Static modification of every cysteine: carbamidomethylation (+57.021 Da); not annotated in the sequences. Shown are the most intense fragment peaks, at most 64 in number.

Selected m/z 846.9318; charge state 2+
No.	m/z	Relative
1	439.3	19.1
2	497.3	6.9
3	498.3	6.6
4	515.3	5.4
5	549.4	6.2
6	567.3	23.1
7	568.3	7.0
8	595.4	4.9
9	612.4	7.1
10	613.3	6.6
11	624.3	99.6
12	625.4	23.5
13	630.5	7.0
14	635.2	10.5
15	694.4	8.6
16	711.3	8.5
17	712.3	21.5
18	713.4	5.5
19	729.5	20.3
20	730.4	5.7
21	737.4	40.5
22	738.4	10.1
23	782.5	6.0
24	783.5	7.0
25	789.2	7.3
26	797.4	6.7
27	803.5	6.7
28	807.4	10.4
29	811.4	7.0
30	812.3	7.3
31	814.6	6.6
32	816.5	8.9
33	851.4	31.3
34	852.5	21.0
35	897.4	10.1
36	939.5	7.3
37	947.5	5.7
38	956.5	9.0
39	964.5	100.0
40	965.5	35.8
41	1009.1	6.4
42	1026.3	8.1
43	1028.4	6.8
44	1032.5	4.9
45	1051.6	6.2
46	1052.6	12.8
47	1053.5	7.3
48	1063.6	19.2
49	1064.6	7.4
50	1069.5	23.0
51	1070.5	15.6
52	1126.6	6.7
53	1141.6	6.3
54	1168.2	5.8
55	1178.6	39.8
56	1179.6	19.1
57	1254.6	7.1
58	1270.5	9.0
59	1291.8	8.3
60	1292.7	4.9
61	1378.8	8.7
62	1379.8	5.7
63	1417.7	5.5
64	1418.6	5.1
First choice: ANESLDVLNLGQYTR
Conf.: almost certain, 99%
Formula: C72H117N21O26; Calculated monoisotopic mass: 1691.8479 Da; Intensity explained: 80%; Cleavages seen: 12 of 14; Neutral mass: 1691.849 Da; Order not fixed by the main ion series: N2-E3, T14-R15
Fragment assignments: y8 (964.5), y5 (624.3), y6 (737.4), y10 (1178.6), y8 13C (965.5), y7 (851.4), y5 13C (625.4), y4 (567.3), b10 (1069.5), b7-NH3 (712.3), y7 13C (852.5), b7 (729.5), y9 (1063.6), y10 13C (1179.6), y3 (439.3), b10 13C (1070.5), b10-NH3 (1052.6), y6 13C (738.4), b9 (956.5), y12 (1378.8), b7-H2O (711.3), y11 (1291.8), y9 13C (1064.6), b9-NH3 (939.5), b10-NH3 13C (1053.5), b12 (1254.6), y14^2 (811.4), y4 13C (568.3), b5-H2O (497.3), b11 (1126.6), b10-H2O (1051.6), y4-H2O (549.4), b7 13C (730.4), y8-NH3 (947.5), y12 13C (1379.8), b13 (1417.7), b7-NH3 13C (713.4), b5 (515.3), b13 13C (1418.6), y11 13C (1292.7)

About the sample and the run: Material from Trypanosoma cruzi Dm28c was analysed. Recorded for this sample: strain: Dm28c; genotype: wild type. The proteins were cleaved with trypsin. Analysis was carried out on LTQ Orbitrap XL ETD. Fragment m/z values are accurate only to about 0.5.